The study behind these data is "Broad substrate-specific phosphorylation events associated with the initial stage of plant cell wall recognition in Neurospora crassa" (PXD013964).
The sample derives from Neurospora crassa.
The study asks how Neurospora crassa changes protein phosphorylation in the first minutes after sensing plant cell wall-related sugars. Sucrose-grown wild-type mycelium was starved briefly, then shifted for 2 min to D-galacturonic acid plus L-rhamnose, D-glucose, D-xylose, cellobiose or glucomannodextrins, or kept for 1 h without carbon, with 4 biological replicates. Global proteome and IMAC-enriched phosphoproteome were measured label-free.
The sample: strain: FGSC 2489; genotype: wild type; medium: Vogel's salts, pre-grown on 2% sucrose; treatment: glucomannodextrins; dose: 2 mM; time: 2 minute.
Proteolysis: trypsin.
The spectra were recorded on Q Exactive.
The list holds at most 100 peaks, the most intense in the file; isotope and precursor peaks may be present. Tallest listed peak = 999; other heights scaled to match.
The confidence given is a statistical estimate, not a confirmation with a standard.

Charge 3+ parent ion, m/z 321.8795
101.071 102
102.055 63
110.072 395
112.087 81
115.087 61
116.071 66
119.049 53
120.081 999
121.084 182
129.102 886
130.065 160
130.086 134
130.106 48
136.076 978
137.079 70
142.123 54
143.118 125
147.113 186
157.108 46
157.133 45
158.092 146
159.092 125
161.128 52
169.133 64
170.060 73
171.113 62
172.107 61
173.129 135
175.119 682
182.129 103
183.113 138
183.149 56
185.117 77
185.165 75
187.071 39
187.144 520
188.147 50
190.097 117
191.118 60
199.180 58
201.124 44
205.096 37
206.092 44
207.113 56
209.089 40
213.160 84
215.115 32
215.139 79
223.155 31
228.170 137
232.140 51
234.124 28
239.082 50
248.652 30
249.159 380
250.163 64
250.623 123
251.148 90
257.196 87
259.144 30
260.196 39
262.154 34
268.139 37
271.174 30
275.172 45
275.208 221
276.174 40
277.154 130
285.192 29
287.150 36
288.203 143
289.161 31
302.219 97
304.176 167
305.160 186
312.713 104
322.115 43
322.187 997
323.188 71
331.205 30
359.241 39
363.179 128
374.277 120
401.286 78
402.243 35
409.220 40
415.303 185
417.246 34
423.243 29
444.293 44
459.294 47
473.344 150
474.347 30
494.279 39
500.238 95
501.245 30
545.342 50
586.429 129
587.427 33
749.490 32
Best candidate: TLYLVVKK, confident, 99%
Mods: none
Mass error: +0.2 ppm
Matched intensity: 29%
Precursor neutral mass: 962.617 Da
Order not fixed by the main ion series: T1-L2
Marked peaks: 129.10: y1-H2O, 130.09: y1-NH3, 130.11: y1-H2O M+1, 136.08: imm Y, 137.08: imm Y M+1, 147.11: y1, 187.14: a2, 188.15: a2 M+1, 215.14: b2, 257.20: y2-H2O, 275.21: y2, 374.28: y3, 473.34: y4, 474.35: y4 M+1, 586.43: y5, 587.43: y5 M+1, 749.49: y6